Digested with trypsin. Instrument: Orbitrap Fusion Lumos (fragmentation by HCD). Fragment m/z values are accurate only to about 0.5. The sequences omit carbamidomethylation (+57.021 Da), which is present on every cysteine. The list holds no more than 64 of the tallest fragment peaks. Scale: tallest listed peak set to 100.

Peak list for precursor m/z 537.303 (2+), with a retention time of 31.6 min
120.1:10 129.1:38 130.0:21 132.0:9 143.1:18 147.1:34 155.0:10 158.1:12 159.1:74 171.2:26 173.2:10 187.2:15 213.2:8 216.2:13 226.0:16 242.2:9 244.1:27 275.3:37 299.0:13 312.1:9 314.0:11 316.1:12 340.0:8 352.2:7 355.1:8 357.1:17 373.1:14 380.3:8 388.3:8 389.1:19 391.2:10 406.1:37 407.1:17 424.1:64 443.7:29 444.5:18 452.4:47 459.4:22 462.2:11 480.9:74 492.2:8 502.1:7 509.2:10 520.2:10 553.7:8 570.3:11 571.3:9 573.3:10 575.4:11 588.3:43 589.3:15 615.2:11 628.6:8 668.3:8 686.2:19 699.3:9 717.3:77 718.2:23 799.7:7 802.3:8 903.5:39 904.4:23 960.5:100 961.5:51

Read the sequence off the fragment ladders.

Precursor (2+) at m/z 537.303: neutral mass 1072.591 Da.

y series, C-terminal end first, starting from the mass of water plus a proton (19.018):
y1 147.1: +128.1 = K/Q
y2 275.3: +128.2 = K/Q
y3 388.3: +113.0 = L/I
y4 459.4: +71.1 = A
y5 588.3: +128.9 = E
y6 717.3: +129.0 = E
y7 903.5: +186.2 = W
y8 960.5: +57.0 = G
From the last y ion to the whole peptide (MH+): 113.1 = L/I

b ions: N-terminus first, starting mass one proton (1.007):
b2 171.2: +170.2 = a gap that could be A + V, or G + L/I
b3 357.1: +185.9 = W
b5 615.2: +258.1 = maybe E + E
b6 686.2: +71.0 = A
Delta (MH+ - H2O - last b): 369.4 = an unassigned stretch

The peptide that matches is LGWEEALKK, with a calculated mass of 1072.592 Da. Note that the steps do not separate L from I or K from Q.

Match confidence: 0.99
Interpreted peaks:
147.1: y1
275.3: y2
388.3: y3
459.4: y4
588.3: y5
717.3: y6
903.5: y7
452.4: y7^2
960.5: y8
480.9: y8^2
171.2: b2
357.1: b3
615.2: b5
686.2: b6
129.1: y1-H2O
668.3: b6-H2O
143.1: a2
159.1: W immonium
589.3: y5+i
718.2: y6+i
904.4: y7+i
961.5: y8+i